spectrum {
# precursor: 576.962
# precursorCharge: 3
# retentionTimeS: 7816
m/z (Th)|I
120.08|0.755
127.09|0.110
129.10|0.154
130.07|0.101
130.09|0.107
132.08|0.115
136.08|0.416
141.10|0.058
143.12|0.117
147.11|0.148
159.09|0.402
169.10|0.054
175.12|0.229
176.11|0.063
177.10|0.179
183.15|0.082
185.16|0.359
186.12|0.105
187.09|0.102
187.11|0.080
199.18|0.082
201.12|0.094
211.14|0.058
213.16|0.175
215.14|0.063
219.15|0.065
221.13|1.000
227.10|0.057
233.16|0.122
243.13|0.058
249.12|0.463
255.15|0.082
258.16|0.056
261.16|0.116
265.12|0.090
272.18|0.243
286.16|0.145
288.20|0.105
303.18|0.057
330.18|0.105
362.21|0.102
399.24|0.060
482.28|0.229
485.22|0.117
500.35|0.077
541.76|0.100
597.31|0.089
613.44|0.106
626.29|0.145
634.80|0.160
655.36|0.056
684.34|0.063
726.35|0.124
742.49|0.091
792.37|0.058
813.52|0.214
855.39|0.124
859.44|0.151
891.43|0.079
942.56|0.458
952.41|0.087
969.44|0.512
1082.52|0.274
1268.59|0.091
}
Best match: TFLVWINEEDH[+57.0215]LR - fairly confident
Modifications: carbamidomethylation on H11; Chemical formula: C79H117N21O23; Calculated monoisotopic mass: 1727.8631 Da; Bond coverage: 11 of 12; Protein: Creatine kinase B-type (Ckb, Q04447); Location: 224-236; Organism: Mus musculus; Order not shown by the fragments: T1-F2
Fragment ions: 120.08 is Imm-F, 159.09 is Imm-W, 175.12 is y1+, 185.16 is LV-CO internal, 213.16 is LV internal, 221.13 is a2+, 233.16 is FL-CO internal, 249.12 is b2+, 261.16 is FL internal, 286.16 is VW internal, 288.20 is y2+, 362.21 is b3+, 399.24 is LVW internal, 482.28 is y3+, 485.22 is y7++, 541.76 is y8++, 597.31 is y4+, 626.29 is y9-NH3++, 634.80 is y9++, 684.34 is y10++, 726.35 is y5+, 855.39 is y6+, 952.41 is y7-NH3+, 969.44 is y7+, 1082.52 is y8+, 1268.59 is y9+

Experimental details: The sample is from Mus musculus. Sample details: genotype: wild type. Digested with trypsin. Data were collected with HCD fragmentation on Q Exactive Plus.